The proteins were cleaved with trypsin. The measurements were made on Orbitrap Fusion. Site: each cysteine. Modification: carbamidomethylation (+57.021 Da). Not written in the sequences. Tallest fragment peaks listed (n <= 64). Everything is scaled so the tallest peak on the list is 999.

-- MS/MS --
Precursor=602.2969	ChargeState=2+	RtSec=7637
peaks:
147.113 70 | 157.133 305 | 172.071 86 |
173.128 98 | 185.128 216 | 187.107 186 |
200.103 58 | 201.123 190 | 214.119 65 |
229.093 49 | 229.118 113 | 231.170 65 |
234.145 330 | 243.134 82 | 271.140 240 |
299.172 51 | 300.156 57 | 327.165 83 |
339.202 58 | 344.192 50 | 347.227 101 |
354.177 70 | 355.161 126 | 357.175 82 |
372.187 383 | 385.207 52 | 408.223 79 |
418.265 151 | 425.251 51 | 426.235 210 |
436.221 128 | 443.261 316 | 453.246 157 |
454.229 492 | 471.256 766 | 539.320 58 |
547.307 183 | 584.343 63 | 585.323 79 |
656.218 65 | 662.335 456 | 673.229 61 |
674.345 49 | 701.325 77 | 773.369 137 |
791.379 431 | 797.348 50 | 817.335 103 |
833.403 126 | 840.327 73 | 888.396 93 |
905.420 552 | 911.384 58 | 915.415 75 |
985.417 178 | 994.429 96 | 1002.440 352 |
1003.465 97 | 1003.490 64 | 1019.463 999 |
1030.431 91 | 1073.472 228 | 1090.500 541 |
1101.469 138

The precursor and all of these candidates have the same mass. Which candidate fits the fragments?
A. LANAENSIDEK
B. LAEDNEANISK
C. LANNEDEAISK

Best fit: C

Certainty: high
Peak identities: {"y_1": 147.113, "y_2": 234.145, "y_3": 347.227, "y_4": 418.265, "y_5": 547.307, "y_6": 662.335, "y_7": 791.379, "y_8": 905.420, "y_9": 1019.463, "y_10": 1090.500, "b_2": 185.128, "b_3": 299.172, "y_7-H2O": 773.369, "y_8-NH3": 888.396, "y_9-NH3": 1002.440, "y_10-NH3": 1073.472, "a_2": 157.133, "internal-IS-CO": 173.128, "internal-IS": 201.123, "internal-NN": 229.093}